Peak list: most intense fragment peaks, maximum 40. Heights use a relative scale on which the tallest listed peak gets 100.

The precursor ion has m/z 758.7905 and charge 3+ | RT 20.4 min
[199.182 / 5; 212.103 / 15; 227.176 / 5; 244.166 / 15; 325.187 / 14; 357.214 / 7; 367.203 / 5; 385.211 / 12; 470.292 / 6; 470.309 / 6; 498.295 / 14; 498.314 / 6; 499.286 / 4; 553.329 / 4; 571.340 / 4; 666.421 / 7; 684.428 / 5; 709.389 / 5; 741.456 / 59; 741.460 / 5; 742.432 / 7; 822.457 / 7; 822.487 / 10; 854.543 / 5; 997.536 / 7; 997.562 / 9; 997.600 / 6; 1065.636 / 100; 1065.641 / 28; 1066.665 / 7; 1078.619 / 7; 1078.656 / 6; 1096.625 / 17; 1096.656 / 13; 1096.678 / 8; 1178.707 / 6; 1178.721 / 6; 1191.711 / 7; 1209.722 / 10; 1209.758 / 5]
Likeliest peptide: LLSGVTIAQGGVLPNIPSSLIPK [high]
Mods: none | Formula: C104H180N26O30 | Precursor error: +6.1 ppm | Cleavages seen: 10 of 22 | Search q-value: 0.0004 | Residues whose order the peaks leave open: S3-V5, A8-G11, P14-N15, P17-I21, P22-K23
Peak assignments:
[199.182 / 5 a2+; 212.103 / 15 PN internal; 227.176 / 5 b2+; 244.166 / 15 y2+; 325.187 / 14 LPN internal; 357.214 / 7 LSGV internal; 367.203 / 5 ?; 385.211 / 12 IPSS internal; 470.292 / 6 b5+; 470.309 / 6 ?; 498.295 / 14 PSSLI internal; 498.314 / 6 ?; 499.286 / 4 ?; 553.329 / 4 b6-H2O+; 571.340 / 4 b6+; 666.421 / 7 b7-H2O+; 684.428 / 5 b7+; 709.389 / 5 ?; 741.456 / 59 y7+; 741.460 / 5 ?; 742.432 / 7 ?; 822.457 / 7 ?; 822.487 / 10 ?; 854.543 / 5 y8+; 997.536 / 7 ?; 997.562 / 9 b11+; 997.600 / 6 ?; 1065.636 / 100 y10+; 1065.641 / 28 ?; 1066.665 / 7 ?; 1078.619 / 7 b12-H2O+; 1078.656 / 6 ?; 1096.625 / 17 b12+; 1096.656 / 13 ?; 1096.678 / 8 ?; 1178.707 / 6 ?; 1178.721 / 6 y11+; 1191.711 / 7 b13-H2O+; 1209.722 / 10 b13+; 1209.758 / 5 ?]

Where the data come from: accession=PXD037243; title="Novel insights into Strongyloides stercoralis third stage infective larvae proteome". Species of origin: Strongyloides stercoralis. Sample details: material: infective third-stage larvae (iL3); time: 3 days agar plate culture; extract: RapiGest SF in TEAB lysate, tryptic digest. The enzyme used for digestion was trypsin. The peptides were measured on TripleTOF 5600.